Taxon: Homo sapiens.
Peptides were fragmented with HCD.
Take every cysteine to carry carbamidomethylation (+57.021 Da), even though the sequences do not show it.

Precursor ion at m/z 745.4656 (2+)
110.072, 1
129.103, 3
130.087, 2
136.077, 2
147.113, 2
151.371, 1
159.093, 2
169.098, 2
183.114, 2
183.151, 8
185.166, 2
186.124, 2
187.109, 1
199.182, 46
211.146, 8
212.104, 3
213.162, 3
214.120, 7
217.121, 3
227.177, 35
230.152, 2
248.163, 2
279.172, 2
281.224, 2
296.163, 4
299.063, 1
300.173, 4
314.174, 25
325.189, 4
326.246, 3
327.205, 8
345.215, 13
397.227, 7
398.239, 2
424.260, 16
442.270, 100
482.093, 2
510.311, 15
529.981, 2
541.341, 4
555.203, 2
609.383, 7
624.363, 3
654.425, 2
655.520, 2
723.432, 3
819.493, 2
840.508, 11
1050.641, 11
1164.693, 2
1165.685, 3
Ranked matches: {"LLVNPIWLVPPTK": "secure"}
Mods: none
Formula: C74H120N16O16
Calculated monoisotopic mass: 1488.9068 Da
Mass error: +6.6 ppm
Matched intensity: 85%
Backbone bonds with an ion: 10 of 12
Organism: Homo sapiens
Measured neutral mass: 1488.917 Da
Order taken from the database: P5-I6
Marked peaks: 129.10: y1-H2O; 130.09: y1-NH3; 147.11: y1; 159.09: immonium W; 183.15: int PI-CO; 185.17: int LV-CO; 186.12: int VN-CO; 199.18: a2; 211.15: int PI; 212.10: int NP; 213.16: int LV; 214.12: int VN; 227.18: b2; 230.15: y2-H2O; 248.16: y2; 296.16: int PPT; 300.17: int IW; 325.19: int NPI; 326.25: b3; 327.21: y3-H2O; 345.22: y3; 397.23: int PIW; 424.26: y4-H2O; 442.27: y4; 510.31: int PIWL; 541.34: y5; 609.38: int PIWLV; 654.43: y6; 819.49: b7-NH3; 840.51: y7; 1050.64: y9; 1164.69: y10